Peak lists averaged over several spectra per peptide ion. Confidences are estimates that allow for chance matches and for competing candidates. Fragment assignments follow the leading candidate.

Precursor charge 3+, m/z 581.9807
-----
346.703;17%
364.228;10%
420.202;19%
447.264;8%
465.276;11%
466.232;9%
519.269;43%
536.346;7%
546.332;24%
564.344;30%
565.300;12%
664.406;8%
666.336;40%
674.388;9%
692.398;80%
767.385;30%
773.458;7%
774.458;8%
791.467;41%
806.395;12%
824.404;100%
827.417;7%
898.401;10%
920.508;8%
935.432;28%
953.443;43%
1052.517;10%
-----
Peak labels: {"420.202": "y4", "519.269": "y5 +V", "666.336": "y6 +F", "767.385": "y7 +T", "824.404": "y8 +G", "953.443": "y9 +E", "1052.517": "y10 +V", "364.228": "b3 +LLH", "465.276": "b4 +T", "564.344": "b5 +V", "692.398": "b6 +Q", "346.703": "b6++", "791.467": "b7 +V", "920.508": "b8 +E", "806.395": "y8-H2O", "935.432": "y9-H2O", "447.264": "b4-H2O", "546.332": "b5-H2O", "674.388": "b6-H2O", "773.458": "b7-H2O", "536.346": "a5", "664.406": "a6", "466.232": "int. HTVQ"}
Proposed sequence: LLHTVQVEGTFVDGTK (firm)
Order taken from the database: L1-H3, D13-K16

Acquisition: The sample material stems from Zea mays. Ions fragmented via CID.